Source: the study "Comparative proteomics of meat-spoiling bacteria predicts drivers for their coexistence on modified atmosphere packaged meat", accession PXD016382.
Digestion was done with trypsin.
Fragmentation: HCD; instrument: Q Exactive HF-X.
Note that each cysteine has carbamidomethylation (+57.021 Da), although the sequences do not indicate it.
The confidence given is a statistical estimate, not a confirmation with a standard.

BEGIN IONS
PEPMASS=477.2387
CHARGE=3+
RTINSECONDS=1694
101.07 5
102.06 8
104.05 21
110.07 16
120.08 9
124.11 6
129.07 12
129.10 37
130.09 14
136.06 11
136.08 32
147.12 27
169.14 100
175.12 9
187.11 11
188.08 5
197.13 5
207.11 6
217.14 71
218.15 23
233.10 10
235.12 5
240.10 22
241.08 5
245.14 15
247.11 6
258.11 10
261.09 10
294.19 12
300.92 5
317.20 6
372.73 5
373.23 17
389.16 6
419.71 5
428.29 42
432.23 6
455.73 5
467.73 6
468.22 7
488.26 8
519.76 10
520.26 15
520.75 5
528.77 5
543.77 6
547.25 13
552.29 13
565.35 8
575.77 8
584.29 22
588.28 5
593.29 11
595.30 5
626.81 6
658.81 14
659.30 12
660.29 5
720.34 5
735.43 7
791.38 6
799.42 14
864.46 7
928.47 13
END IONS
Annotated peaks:
101.07	imm. Q
102.06	imm. E
104.05	imm. M
110.07	imm. H
129.10	y1-H2O
130.09	y1-NH3
147.12	y1
217.14	a2
218.15	y2
245.14	b2
389.16	int MEQ
428.29	y4
455.73	y8-H2O++
519.76	y9-H2O++
520.26	y9-NH3++
528.77	y9++
565.35	y5
584.29	y10-H2O++
593.29	y10++
626.81	y11-CH4SO++
658.81	y11++
735.43	y7-CH4SO
799.42	y7
864.46	y8-CH4SO
928.47	y8
First choice: LMEQESM(ox)HPIAK (confidence 0.99)
Monoisotopic mass: 1428.6741 Da | Error: +14.1 ppm | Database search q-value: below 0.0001 | Neutral mass: 1428.694 Da